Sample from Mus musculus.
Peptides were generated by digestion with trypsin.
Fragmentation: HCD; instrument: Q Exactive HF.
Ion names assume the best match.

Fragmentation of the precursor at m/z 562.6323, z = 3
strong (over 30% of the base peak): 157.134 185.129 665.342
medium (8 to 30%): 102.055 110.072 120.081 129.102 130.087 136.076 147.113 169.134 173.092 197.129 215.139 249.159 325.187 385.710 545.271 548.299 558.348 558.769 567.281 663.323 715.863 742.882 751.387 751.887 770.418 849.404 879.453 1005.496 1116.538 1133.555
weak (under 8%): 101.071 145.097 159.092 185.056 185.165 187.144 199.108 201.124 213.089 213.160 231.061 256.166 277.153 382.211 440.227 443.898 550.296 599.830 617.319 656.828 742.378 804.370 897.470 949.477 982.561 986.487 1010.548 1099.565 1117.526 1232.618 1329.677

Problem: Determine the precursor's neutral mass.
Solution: 1684.875 Da, which is the difference m/z − 1.00728 multiplied by 3.

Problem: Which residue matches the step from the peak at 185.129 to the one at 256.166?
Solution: The gap amounts to 71.037; the matching residue is alanine (A) at residue mass 71.037.

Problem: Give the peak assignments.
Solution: {"y1 +K": 147.113, "y4 +MRN": 548.299, "y5 +D": 663.323, "y6 +W": 849.404, "y8 +GV": 1005.496, "y9 +Q": 1133.555, "y9++": 567.281, "y10 +V": 1232.618, "y11 +P": 1329.677, "y11++": 665.342, "y12++ +T": 715.863, "y13++ +A": 751.387, "b2 +AI": 185.129, "b3 +A": 256.166, "y1-H2O": 129.102, "y1-NH3": 130.087, "y9-NH3": 1116.538, "y9-NH3++": 558.769, "y11-NH3++": 656.828, "y13-H2O++": 742.378, "a2": 157.134, "internal AT-CO": 145.097, "internal PV-CO": 169.134, "internal AT": 173.092, "internal PV": 197.129, "internal TP": 199.108, "internal PVQ": 325.187, "internal PVQG": 382.211, "imm(Q)": 101.071, "imm(W)": 159.092, "y13-H2O++ isotope": 742.882, "y13++ isotope": 751.887}

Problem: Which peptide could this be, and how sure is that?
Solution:
#1 AIATPVQGVWDMRNK [firm, 99%]